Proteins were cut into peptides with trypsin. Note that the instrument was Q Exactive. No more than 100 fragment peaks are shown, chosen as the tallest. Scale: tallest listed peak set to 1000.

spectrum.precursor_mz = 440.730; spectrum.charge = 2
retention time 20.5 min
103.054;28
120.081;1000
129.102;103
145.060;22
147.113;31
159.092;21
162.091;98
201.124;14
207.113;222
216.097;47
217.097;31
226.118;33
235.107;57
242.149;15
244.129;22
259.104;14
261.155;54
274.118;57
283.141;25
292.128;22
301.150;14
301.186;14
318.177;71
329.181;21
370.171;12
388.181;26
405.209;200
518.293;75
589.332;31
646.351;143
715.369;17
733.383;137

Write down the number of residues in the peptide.
The peptide is 9 residues long.

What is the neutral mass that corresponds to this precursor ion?
Neutral mass: 879.445 Da; formula: (m/z − 1.00728) × 2.

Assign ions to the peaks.
F immonium = 120.081; y1-H2O = 129.102; internal-SG = 145.060; y1 = 147.113; internal-IS = 201.124; a2 = 207.113; internal-SGA = 216.097; b2-H2O = 217.097; b2 = 235.107; internal-GAI = 242.149; y2-NH3 = 244.129; internal-SGN = 259.104; y2 = 261.155; b3-H2O = 274.118; b3 = 292.128; y3-NH3 = 301.150; y3 = 318.177; internal-SGAI = 329.181; y4-NH3 = 388.181; y4 = 405.209; y5 = 518.293; y6 = 589.332; y7 = 646.351; y8-H2O = 715.369; y8 = 733.383

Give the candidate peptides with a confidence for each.
FSGAISGNK
Assignment confidence: almost certain